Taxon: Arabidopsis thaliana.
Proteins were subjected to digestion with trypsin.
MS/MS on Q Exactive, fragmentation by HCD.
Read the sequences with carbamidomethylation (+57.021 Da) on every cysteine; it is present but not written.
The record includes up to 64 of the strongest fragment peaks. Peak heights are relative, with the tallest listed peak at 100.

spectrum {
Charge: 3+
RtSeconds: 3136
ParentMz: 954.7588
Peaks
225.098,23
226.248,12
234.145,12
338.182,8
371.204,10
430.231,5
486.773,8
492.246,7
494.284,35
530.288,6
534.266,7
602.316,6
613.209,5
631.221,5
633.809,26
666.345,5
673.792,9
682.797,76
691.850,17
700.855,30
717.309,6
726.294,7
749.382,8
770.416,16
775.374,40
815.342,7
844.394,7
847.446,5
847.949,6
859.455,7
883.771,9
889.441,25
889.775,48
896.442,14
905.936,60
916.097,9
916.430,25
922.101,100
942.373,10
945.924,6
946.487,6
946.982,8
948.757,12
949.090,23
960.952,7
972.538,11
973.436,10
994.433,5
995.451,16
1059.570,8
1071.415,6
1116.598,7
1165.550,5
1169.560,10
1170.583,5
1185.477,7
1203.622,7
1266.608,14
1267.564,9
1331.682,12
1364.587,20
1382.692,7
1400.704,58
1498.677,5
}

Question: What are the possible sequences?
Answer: SHLRPPGNISGSQS(ph)PPVES(ph)PGSYHSK [confident]

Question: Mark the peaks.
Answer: y2 at 234.145, y3 at 371.204, y4 at 534.266, y7 at 775.374, y8 at 942.373, y9 at 1071.415, y12 at 1364.587, y12(2+) at 682.797, b2 at 225.098, b3 at 338.182, b4 at 494.284, b8 at 859.455, b8(2+) at 430.231, b9 at 972.538, b9(2+) at 486.773, b10 at 1059.570, b10(2+) at 530.288, b11 at 1116.598, b12 at 1203.622, b12(2+) at 602.316, b13 at 1331.682, b13(2+) at 666.345, b14 at 1498.677, b18(2+) at 960.952, y8-H3PO4 at 844.394, y9-H3PO4 at 973.436, y11-H3PO4 at 1169.560, y12-H3PO4 at 1266.608, y12-H3PO4(2+) at 633.809, y12-H2O(2+) at 673.792, y13-H3PO4(2+) at 717.309, b14-H3PO4 at 1400.704, b14-H3PO4(2+) at 700.855, b15-H3PO4(2+) at 749.382, b17-H3PO4(2+) at 847.446, parent-H3PO4(3+) at 922.101, parent-H2O(3+) at 948.757, parent-NH3(3+) at 949.090, b17-H3PO4(2+) M+1 at 847.949

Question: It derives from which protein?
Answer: Auxilin-related protein 1 (AUXI1, Q9SU08), residues 299 to 324; number of other genes with the same peptide: 4.

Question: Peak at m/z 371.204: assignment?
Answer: m/z 371.204: y3, the last 3 residues (HSK), charge 1+.

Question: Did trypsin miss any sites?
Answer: It has none.